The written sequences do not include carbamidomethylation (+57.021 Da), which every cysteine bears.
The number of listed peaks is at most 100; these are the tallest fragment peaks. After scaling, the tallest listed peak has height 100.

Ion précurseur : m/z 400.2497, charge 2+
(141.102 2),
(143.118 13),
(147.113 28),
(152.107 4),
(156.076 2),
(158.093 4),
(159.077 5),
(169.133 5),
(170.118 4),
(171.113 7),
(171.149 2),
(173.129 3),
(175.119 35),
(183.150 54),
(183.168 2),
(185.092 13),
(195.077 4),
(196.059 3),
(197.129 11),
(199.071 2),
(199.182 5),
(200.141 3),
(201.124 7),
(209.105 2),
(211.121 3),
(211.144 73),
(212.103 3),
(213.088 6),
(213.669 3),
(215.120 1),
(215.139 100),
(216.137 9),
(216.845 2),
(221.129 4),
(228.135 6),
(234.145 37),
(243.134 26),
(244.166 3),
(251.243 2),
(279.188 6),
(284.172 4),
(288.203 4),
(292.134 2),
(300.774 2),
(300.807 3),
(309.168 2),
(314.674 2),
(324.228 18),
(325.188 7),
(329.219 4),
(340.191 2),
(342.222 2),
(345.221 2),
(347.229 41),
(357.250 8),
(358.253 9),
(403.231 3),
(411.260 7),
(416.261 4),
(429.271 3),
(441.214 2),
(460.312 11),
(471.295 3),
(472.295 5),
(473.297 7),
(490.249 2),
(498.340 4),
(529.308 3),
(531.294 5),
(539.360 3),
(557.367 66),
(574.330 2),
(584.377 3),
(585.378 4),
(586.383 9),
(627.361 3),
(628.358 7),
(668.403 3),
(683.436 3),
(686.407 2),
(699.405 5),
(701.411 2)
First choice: LEPIISK
P(correct): 99%
Other contenders: none found
Molecular formula: C37H66N8O11
Precursor error: -0.3 ppm
Intensity explained: 63%
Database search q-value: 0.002
Peak annotations: 147.113: y1 | 173.129: internal IS-CO | 183.150: internal PI-CO | 201.124: internal IS | 211.144: internal PI | 215.139: a2 | 216.137: y2-H2O | 234.145: y2 | 243.134: b2 | 279.188: y5 2+ | 324.228: internal PII | 329.219: y3-H2O | 340.191: b3 | 347.229: y3 | 411.260: internal PIIS | 460.312: y4 | 539.360: y5-H2O | 557.367: y5 | 668.403: y6-H2O | 686.407: y6

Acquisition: The sample was obtained from Rattus norvegicus. Experimental condition: strain: Sprague-Dawley; material: liver; treatment: disulfiram; dose: 100 mg/kg body weight; medium: standard diet; time: 12 weeks. enzyme=trypsin. Fragment spectra were generated by HCD and measured on Q Exactive.